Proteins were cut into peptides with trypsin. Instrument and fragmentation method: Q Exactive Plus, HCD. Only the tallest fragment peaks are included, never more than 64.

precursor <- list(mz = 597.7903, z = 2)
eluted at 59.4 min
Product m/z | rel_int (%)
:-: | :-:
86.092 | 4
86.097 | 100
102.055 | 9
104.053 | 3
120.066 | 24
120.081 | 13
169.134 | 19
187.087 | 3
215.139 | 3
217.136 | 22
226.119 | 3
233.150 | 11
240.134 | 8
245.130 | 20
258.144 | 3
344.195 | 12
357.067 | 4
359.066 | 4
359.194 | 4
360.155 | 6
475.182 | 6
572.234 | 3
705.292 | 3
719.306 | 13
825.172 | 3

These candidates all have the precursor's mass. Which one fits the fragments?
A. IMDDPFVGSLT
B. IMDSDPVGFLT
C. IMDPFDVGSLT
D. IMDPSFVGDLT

Best fit: A
Looking at matched b and y ions, we get 7 for A, 4 for B, 5 for C and 4 for D.

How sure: secure, 99%
Fragment ions:
m/z 120.066: y1
m/z 233.150: y2
m/z 245.130: b2
m/z 360.155: b3
m/z 475.182: b4
m/z 572.234: b5
m/z 719.306: b6
m/z 102.055: y1-H2O
m/z 215.139: y2-H2O
m/z 359.194: y4-H2O
m/z 217.136: a2
m/z 240.134: internal GSL-H2O
m/z 258.144: internal GSL
m/z 344.195: internal PFV
m/z 86.097: imm L/I
m/z 104.053: imm M
m/z 120.081: imm F